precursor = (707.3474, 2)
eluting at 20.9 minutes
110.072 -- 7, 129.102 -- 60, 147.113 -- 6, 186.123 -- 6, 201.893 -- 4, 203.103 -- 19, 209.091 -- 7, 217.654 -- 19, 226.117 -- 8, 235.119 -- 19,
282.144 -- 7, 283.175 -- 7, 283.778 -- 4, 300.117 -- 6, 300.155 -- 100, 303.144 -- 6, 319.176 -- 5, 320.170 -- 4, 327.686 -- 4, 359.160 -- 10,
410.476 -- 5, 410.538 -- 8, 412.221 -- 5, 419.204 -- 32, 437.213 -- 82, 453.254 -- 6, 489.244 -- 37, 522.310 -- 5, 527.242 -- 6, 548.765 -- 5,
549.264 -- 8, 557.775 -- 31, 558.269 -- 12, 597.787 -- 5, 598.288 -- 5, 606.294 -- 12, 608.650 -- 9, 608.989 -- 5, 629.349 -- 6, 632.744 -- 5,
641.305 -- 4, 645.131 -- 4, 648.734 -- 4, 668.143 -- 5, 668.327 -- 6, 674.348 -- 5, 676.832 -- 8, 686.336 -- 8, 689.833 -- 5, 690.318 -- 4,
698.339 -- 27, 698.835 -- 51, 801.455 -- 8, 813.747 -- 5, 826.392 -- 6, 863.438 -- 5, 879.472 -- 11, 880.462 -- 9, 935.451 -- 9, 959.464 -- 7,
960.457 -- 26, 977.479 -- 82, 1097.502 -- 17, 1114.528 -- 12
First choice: YRSIRGEDHPPS (confidence 90%)
Modifications: none | Calculated mass: 1412.6797 Da | Precursor error: +0.4 ppm | Protein match: Mediator of RNA polymerase II transcription subunit 10 (Med10, Q9CXU0) | Position in protein: 124-135 | Organism: Mus musculus
Assignments:
110.072,imm. H
203.103,y2
235.119,int HP
282.144,y3-H2O
300.155,y3
303.144,b2-NH3
320.170,b2
419.204,y4-H2O
437.213,y4
489.244,b8(2+)
548.765,b9-H2O(2+)
549.264,b9-NH3(2+)
557.775,b9(2+)
597.787,b10-NH3(2+)
598.288,b10-NH3(2+) isotope
606.294,b10(2+)
698.339,prec-H2O(2+)
698.835,prec-NH3(2+)
959.464,b8-H2O
960.457,b8-NH3
977.479,b8
1097.502,b9-NH3
1114.528,b9

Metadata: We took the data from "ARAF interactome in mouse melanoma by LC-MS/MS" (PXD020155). Source species: Mus musculus. Experimental condition: strain: NRAS-mutated mouse melanoma cells; material: cultured melanoma cells; medium: HAM F-12 with 10% fetal bovine serum; extract: anti-ARAF immunoprecipitation, on-bead tryptic digest. The peptides result from digestion with trypsin. For these measurements the instrument was Q Exactive HF-X and fragmentation was done by HCD.